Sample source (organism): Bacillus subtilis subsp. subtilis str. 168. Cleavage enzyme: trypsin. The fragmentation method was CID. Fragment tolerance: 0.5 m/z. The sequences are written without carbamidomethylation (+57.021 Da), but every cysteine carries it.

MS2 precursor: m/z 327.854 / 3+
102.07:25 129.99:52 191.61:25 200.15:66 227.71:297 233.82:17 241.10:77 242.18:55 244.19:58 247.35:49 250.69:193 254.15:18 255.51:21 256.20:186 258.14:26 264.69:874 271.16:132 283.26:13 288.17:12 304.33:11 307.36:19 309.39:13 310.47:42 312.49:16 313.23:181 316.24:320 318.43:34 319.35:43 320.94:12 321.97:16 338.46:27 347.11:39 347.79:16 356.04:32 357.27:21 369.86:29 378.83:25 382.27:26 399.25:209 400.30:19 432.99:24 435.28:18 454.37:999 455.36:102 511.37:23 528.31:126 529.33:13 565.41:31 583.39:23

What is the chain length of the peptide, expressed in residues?
The peptide is 8 residues long.

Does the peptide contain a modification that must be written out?
No, nothing to report.

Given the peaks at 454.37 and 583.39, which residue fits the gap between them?
The gap amounts to 129.02; the matching residue is glutamate (E) at residue mass 129.04.

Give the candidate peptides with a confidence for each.
- RNQEPLPK 99%

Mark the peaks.
200.15 b3(2+), 227.71 y4(2+), 244.19 y2, 264.69 b4(2+), 271.16 b2, 313.23 b5(2+), 369.86 b6(2+), 382.27 b3-NH3, 399.25 b3, 400.30 b3 13C, 454.37 y4, 455.36 y4 13C, 528.31 b4, 529.33 b4 13C, 565.41 y5-H2O, 583.39 y5